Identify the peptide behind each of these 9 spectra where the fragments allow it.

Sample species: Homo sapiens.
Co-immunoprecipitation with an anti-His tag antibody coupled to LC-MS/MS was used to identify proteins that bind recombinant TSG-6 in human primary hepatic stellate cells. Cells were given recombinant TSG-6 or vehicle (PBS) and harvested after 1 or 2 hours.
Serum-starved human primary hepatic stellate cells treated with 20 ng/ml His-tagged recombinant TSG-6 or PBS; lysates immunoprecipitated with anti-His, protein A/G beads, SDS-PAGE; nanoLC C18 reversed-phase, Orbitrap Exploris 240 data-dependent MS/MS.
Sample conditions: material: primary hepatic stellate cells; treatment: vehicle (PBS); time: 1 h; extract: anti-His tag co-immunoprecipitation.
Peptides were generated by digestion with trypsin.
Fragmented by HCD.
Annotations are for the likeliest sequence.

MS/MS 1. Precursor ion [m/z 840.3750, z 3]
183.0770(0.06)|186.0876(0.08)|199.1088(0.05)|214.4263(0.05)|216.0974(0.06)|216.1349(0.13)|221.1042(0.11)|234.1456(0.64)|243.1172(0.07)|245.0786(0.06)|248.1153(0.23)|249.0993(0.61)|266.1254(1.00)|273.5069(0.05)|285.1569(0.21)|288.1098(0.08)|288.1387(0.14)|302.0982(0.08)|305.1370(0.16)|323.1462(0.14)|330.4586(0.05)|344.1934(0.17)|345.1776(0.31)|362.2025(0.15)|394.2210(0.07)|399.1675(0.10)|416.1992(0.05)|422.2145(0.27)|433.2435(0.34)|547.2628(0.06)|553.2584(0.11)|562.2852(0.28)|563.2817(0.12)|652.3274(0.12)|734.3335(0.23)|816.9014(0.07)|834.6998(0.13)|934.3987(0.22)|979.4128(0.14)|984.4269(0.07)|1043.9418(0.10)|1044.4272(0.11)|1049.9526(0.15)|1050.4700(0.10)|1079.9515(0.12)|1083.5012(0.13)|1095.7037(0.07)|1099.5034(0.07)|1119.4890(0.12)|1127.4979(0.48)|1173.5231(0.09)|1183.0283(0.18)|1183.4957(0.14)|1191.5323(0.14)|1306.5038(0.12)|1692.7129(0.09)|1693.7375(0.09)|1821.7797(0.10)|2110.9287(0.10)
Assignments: 186.09 int(QG); 216.10 int(QS); 216.13 y2-H2O; 234.15 y2; 248.12 b2-H2O; 249.10 b2-NH3; 266.13 b2; 305.14 b3-H2O; 323.15 b3; 344.19 y3-H2O; 345.18 y3-NH3; 362.20 y3; 433.24 y4; 562.29 y5; 834.70 p-NH3^3; 979.41 b17^2; 1043.94 b18^2; 1127.50 y20^2; 1183.03 y21-NH3^2; 1191.53 y21^2
Match: HQGMMEGM[+15.9949]HQ[-17.0265]KESYVGKEAQSK
Reliability: very low, 20%
Close rivals: HQGMM[+15.9949]EGMHQ[-17.0265]KESYVGKEAQSK (very low, 15%); HQGM[+15.9949]MEGMHQ[-17.0265]KESYVGKEAQSK (very low, 5%)
Localization is not certain.

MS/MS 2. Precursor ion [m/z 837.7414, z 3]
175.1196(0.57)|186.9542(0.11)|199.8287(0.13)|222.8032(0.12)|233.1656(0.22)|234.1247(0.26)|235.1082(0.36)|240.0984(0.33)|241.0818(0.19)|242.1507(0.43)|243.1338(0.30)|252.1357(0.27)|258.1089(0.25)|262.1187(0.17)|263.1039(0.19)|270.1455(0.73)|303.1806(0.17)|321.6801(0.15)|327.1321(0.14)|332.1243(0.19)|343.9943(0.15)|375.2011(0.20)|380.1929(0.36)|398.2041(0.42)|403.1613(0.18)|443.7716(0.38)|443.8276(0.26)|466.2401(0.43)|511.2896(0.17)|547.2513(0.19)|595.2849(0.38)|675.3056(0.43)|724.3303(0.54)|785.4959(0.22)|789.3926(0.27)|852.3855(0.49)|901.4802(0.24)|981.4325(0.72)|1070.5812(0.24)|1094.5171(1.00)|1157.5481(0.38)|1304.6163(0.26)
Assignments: 175.12 y1; 234.12 int(FN-CO); 240.10 int(EQ-H2O); 242.15 a2; 243.13 int(LE); 252.14 b2-H2O; 258.11 int(EQ); 262.12 int(FN); 270.15 b2; 303.18 y2; 375.20 int(LFN); 380.19 b3-H2O; 398.20 b3; 466.24 y3; 511.29 b4; 595.28 y4; 724.33 y5; 852.39 y6; 981.43 y7; 1094.52 y8; 1157.55 b9; 1304.62 b10
Match: [+27.9949]-LQQLFNHTM[+15.9949]FILEQEEYQR
Reliability: medium, 80%
Close rivals: nothing close

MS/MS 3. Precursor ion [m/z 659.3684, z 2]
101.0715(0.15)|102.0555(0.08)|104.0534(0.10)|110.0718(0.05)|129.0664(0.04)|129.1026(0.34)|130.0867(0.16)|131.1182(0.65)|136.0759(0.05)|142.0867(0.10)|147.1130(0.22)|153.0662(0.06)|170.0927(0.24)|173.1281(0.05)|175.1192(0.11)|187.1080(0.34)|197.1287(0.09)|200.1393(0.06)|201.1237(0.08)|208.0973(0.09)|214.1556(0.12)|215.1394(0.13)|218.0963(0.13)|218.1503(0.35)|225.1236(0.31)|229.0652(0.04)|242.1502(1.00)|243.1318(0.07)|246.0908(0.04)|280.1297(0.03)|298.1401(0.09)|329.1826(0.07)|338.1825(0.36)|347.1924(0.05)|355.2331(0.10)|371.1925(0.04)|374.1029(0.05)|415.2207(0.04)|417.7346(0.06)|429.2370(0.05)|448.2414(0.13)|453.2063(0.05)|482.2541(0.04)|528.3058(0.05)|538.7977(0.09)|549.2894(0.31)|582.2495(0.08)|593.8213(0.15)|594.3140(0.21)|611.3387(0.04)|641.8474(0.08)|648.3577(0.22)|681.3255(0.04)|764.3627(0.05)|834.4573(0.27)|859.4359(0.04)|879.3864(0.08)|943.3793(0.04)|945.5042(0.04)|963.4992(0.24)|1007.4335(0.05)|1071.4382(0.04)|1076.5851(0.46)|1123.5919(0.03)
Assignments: 101.07 immonium Q; 102.06 immonium E; 129.10 y1-H2O; 130.09 y1-NH3; 147.11 y1; 200.14 y2-H2O; 201.12 y2-NH3; 214.16 a2; 218.15 y2; 225.12 b2-NH3; 242.15 b2; 329.18 y3-H2O; 347.19 y3; 355.23 b3; 371.19 int(QLE); 415.22 int(EK[+58.0055]V); 417.73 y7^2; 429.24 int(LEK[+58.0055]); 448.24 y4; 482.25 y8^2; 528.31 int(LEK[+58.0055]V); 538.80 y9^2; 549.29 y5; 593.82 y10-H2O^2; 594.31 y10-NH3^2; 648.36 y6; 834.46 y7; 963.50 y8; 1076.59 y9
Match: LQLEK[+58.0055]VTTEAK
Reliability: medium, 75%
Close rivals: nothing close

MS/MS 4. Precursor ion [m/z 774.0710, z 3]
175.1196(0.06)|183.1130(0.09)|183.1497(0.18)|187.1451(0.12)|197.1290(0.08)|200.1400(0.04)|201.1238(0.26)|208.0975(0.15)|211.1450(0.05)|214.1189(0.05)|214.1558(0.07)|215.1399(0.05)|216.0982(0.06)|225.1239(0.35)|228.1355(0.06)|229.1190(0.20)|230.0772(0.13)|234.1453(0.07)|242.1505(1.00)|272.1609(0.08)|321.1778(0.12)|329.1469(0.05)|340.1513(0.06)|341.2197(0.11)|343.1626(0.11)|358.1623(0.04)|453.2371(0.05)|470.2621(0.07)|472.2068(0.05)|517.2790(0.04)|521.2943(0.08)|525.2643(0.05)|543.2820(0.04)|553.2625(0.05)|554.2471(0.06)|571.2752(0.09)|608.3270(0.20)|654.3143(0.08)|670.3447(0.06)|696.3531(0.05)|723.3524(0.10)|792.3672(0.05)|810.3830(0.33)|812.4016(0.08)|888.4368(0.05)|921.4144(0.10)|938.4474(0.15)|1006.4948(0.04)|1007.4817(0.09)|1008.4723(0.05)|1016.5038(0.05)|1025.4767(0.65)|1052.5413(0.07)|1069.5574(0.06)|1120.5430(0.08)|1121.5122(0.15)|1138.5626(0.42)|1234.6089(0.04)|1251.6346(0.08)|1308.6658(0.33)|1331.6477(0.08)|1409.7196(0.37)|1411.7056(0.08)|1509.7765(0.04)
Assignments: 183.11 int(VT-H2O); 200.14 int(QV-CO); 201.12 int(VT); 214.12 int(NV); 214.16 a2; 216.10 int(SQ); 225.12 b2-NH3; 228.14 int(QV); 229.12 int(VE); 230.08 int(DN); 234.15 y2; 242.15 b2; 272.16 int(TGL); 321.18 y3; 329.15 int(DNV); 340.15 int(ELD-H2O); 341.22 b3; 343.16 int(LDN); 358.16 int(ELD); 453.24 b4-NH3; 470.26 b4; 472.21 int(ELDN); 521.29 y4; 608.33 y5; 696.35 y13-H2O^2; 723.35 y6; 810.38 y7; 921.41 y8-NH3; 938.45 y8; 1025.48 y9; 1069.56 b10; 1120.54 y10-H2O; 1138.56 y10; 1234.61 y11-NH3; 1251.63 y11; 1308.67 y12; 1409.72 y13
Match: LQVELDNVTGLLSQSDSK[+72.0211]SSK
Reliability: medium, 75%
Close rivals: nothing close

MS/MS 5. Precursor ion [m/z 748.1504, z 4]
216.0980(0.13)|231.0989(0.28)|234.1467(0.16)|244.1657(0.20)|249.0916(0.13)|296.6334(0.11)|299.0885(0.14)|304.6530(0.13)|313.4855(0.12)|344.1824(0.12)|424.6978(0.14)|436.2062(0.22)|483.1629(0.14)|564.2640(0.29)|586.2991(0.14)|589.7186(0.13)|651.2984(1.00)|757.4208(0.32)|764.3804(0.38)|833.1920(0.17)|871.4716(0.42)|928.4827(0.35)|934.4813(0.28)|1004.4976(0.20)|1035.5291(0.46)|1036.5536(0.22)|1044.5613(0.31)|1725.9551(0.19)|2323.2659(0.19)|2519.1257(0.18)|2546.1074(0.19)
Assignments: 216.10 int(SQ); 231.10 b2; 234.15 y2; 344.18 b3; 436.21 y4; 564.26 y5; 651.30 y6; 757.42 b13^2; 764.38 y7; 871.47 b15^2; 928.48 b16^2; 934.48 y9; 1035.53 y10; 1044.56 b9
Match: TELADK[+58.0055]VTKLQVELDNVTGLLSQSDSK
Reliability: low, 55%
Close rivals: TELADKVTK[+58.0055]LQVELDNVTGLLSQSDSK (very low, 15%)
Localization is not certain.

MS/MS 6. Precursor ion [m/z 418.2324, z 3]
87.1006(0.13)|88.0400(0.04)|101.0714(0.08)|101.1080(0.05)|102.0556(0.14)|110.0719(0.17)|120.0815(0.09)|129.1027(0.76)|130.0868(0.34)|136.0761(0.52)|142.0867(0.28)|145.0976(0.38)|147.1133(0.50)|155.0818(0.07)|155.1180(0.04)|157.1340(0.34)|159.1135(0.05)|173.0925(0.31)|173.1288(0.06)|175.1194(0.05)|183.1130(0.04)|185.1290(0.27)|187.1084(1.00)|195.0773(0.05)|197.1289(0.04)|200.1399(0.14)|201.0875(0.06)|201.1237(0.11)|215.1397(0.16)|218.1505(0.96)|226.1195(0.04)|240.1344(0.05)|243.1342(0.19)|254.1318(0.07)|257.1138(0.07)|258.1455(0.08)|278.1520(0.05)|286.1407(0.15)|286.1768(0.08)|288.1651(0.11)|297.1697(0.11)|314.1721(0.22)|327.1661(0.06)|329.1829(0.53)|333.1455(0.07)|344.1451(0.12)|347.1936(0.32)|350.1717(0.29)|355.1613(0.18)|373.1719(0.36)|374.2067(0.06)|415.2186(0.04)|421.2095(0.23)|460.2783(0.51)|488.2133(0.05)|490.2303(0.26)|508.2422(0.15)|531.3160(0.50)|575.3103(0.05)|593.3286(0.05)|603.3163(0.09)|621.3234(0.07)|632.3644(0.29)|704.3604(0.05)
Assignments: 101.11 immonium K; 102.06 immonium E; 129.10 y1-H2O; 130.09 y1-NH3; 136.08 immonium Y; 145.10 int(TA-CO); 147.11 y1; 155.08 int(TA-H2O); 157.13 int(AL-CO); 173.09 int(TA); 185.13 int(AL); 197.13 int(IT-H2O); 200.14 y2-H2O; 201.09 int(EA); 201.12 y2-NH3; 215.14 int(IT); 218.15 y2; 243.13 int(LE); 258.15 int(K[+58.0055]A); 286.18 int(ITA); 314.17 int(ALE); 329.18 y3-H2O; 333.15 b2-NH3; 347.19 y3; 350.17 b2; 415.22 int(TALE); 421.21 b3; 460.28 y4; 490.23 b4-H2O; 508.24 b4; 531.32 y5; 593.33 a5; 603.32 b5-H2O; 621.32 b5; 632.36 y6; 704.36 b6-H2O
Match: YK[+58.0055]ASITALEAK
Reliability: medium, 70%
Close rivals: nothing close

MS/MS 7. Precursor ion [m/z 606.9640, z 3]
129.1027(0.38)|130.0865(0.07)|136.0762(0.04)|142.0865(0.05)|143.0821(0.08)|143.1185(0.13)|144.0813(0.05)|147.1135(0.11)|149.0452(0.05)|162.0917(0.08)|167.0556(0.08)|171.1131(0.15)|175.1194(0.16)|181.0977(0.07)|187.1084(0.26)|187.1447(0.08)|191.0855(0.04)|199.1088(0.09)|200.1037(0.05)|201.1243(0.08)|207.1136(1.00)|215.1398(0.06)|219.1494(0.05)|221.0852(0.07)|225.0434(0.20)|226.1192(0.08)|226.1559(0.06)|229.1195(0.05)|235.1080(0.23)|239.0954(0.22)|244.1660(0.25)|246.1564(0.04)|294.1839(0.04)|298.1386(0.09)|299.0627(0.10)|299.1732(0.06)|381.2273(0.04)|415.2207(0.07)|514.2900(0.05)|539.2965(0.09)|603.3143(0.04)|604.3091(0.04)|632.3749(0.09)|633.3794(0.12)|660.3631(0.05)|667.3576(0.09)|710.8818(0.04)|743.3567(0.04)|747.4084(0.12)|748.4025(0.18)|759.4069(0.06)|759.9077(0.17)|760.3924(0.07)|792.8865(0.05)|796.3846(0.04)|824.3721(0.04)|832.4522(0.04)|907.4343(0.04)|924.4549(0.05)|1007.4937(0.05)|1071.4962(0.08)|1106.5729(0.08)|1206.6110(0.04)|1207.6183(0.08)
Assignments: 129.10 y1-H2O; 130.09 y1-NH3; 147.11 y1; 207.11 a2; 226.16 y2-H2O; 235.11 b2; 244.17 y2; 381.23 y3; 415.22 int(VEK[+58.0055]); 514.29 int(VEK[+58.0055]V); 539.30 y5; 667.36 y6; 743.36 y12^2; 748.40 b6; 792.89 y13^2; 796.38 y7; 907.43 y8-NH3; 924.45 y8; 1007.49 y9-CH4SO; 1071.50 y9
Match: SFVEK[+58.0055]VM[+15.9949]QEQGTHPK
Reliability: medium, 70%
Close rivals: nothing close

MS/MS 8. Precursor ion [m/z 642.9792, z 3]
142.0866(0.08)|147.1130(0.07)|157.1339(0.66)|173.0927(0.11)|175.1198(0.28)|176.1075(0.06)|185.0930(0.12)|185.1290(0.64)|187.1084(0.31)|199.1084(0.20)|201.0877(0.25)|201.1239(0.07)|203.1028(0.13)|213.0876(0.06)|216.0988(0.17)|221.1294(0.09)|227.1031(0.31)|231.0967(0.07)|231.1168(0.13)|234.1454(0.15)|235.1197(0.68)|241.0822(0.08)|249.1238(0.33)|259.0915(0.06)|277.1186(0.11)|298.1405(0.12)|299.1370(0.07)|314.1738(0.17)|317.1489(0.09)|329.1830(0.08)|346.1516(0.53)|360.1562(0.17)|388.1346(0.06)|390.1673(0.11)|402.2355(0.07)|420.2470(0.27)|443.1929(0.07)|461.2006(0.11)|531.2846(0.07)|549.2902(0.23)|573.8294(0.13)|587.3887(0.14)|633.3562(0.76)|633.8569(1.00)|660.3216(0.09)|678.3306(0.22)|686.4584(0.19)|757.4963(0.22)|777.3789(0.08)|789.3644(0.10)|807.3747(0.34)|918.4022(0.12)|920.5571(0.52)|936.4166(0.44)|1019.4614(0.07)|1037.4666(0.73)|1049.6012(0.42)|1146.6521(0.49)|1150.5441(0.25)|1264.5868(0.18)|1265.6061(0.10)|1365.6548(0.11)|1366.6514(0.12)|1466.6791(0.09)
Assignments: 147.11 y1; 157.13 a2; 185.13 b2; 234.15 y2; 299.14 int(TTN-H2O); 314.17 b3; 317.15 int(TTN); 329.18 int(TNL); 388.13 int(EEE); 402.24 y3-H2O; 420.25 y3; 531.28 y4-H2O; 549.29 y4; 660.32 y5-H2O; 678.33 y5; 777.38 b7; 789.36 y6-H2O; 807.37 y6; 918.40 y7-H2O; 936.42 y7; 1019.46 y8-H2O; 1037.47 y8; 1150.54 y9; 1264.59 y10; 1365.65 y11; 1366.65 y11 M+1; 1466.68 y12
Match: IAEFTTNLTEEEEK[+58.0055]SK
Reliability: medium, 75%
Close rivals: nothing close

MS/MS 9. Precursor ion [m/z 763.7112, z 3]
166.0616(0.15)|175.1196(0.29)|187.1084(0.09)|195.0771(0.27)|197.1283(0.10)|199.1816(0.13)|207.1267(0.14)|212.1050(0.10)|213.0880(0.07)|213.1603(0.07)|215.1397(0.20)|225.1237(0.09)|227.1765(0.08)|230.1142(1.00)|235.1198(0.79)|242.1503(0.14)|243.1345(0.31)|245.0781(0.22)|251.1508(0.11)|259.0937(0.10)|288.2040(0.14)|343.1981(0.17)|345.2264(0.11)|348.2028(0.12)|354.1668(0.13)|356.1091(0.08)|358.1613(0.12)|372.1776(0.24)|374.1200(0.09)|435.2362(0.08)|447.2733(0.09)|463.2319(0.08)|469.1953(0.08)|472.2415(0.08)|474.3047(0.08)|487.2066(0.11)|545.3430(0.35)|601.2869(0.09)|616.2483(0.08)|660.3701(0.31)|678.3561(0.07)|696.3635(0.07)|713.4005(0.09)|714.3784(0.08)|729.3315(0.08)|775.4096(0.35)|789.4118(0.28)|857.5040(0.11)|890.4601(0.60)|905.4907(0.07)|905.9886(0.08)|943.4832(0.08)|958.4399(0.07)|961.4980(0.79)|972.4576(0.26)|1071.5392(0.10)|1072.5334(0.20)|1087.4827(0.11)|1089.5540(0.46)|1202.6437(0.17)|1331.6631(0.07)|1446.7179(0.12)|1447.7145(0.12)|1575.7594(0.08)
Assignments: 175.12 y1; 212.11 b2-H2O; 213.09 b2-NH3; 215.14 int(LE-CO); 225.12 int(LE-H2O); 230.11 b2; 242.15 int(QL); 243.13 int(LE); 245.08 int(ED); 259.09 int(EE); 288.20 y2; 343.20 b3; 354.17 int(LEE-H2O); 356.11 int(EDE-H2O); 358.16 int(LED); 372.18 int(LEE); 374.12 int(EDE); 472.24 b4; 474.30 y3; 487.21 int(ELED); 545.34 y4; 601.29 b5; 660.37 y5; 696.36 b6-H2O; 789.41 y6; 890.46 y7; 943.48 y8-H2O; 958.44 b8; 961.50 y8; 1071.54 y9-H2O; 1072.53 y9-NH3; 1087.48 b9; 1089.55 y9; 1202.64 y10; 1446.72 y12; 1447.71 y12 M+1; 1575.76 y13
Match: TQLEELEDELQATEDAK[+58.0055]LR
Reliability: medium, 75%
Close rivals: nothing close